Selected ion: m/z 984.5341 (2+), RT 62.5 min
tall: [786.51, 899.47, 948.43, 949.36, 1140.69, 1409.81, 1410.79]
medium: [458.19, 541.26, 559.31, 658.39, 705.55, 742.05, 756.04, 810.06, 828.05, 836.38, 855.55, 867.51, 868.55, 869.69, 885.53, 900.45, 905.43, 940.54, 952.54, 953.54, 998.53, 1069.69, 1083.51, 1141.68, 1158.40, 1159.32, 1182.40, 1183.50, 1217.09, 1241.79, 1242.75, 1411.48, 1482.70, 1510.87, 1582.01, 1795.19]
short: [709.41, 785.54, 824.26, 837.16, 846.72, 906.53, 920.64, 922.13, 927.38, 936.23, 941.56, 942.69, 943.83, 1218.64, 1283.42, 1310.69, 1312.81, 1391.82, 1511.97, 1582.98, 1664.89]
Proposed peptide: [+57.0215]-LSEATPATGLALQQLLER 55%; alternatively LSE[+57.0215]ATPATGLALQQLLER 15%
Neutral mass: 1967.054 Da
Peak labels, assuming the first: {"b4": 458.19, "b5-18": 541.26, "b5": 559.31, "y5": 658.39, "y13(2+)": 705.55, "b7-18": 709.41, "y14(2+)": 756.04, "y6": 786.51, "b9-18": 867.51, "b9": 885.53, "y7": 899.47, "y7 M+1": 900.45, "y8-18": 952.54, "y8-17": 953.54, "b10": 998.53, "b11": 1069.69, "y9": 1083.51, "y10": 1140.69, "y10 M+1": 1141.68, "y11": 1241.79, "y11 M+1": 1242.75, "b13": 1310.69, "y12": 1312.81, "y13-18": 1391.82, "y13": 1409.81, "y13 M+1": 1410.79, "y14": 1510.87, "y14 M+1": 1511.97, "y15": 1582.01, "y15 M+1": 1582.98, "b16": 1664.89}

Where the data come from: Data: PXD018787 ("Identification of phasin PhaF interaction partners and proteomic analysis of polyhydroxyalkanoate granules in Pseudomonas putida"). The sample was taken from Pseudomonas putida KT2440. The study identifies proteins interacting with the PHA granule phasin PhaF in Pseudomonas putida KT2440 by His6-PhaF pull-down compared with no-bait controls on Ni-Sepharose. Separately, the PHA granule-associated proteome was determined using granules isolated by glycerol or sucrose gradient methods from cells grown under nitrogen-limited, PHA-accumulating conditions. Conditions of this sample: strain: KT2440; material: PHA granules; medium: M63 nitrogen-limited minimal medium with 15 mM sodium octanoate; time: 24 hours; extract: sucrose gradient granule isolation. The peptides result from digestion with trypsin. Peptides were fragmented with CID and the spectra were recorded on LTQ Orbitrap Velos. Low-resolution MS/MS; allow 0.5 m/z on fragment masses.